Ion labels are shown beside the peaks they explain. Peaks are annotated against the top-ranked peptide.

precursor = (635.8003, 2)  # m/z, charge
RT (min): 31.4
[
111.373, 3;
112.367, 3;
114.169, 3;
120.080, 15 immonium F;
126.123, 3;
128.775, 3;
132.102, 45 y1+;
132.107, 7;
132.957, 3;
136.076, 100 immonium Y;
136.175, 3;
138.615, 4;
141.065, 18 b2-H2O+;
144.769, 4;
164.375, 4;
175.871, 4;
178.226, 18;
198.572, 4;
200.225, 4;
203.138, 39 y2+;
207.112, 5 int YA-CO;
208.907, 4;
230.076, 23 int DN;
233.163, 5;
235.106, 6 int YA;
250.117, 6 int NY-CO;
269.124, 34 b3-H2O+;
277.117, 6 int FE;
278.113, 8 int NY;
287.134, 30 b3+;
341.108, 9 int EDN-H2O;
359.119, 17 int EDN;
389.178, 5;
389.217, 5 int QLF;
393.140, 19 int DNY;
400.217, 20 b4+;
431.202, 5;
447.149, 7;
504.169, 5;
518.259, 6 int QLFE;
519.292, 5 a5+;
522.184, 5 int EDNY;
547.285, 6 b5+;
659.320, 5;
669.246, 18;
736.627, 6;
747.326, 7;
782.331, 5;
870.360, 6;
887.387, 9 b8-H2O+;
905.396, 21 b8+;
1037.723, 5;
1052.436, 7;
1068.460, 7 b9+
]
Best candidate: GTQLFEDNYAL
How sure: firm, 99%
Monoisotopic mass: 1269.5877 Da | Precursor error: -1.3 ppm | Explained intensity: 74% | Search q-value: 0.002 | Specificity: one end was not made by the enzyme | Residues the ladder does not order: G1-Q3, E6-N8

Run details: Source organism: Homo sapiens. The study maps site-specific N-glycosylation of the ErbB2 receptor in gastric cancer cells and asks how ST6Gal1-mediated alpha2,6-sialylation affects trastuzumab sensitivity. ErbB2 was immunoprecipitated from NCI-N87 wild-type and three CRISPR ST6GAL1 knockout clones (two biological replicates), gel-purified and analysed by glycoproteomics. The sample: material: ErbB2 immunoprecipitate, gel band. Digestion of the proteins employed trypsin. Instrument: Orbitrap Fusion, HCD.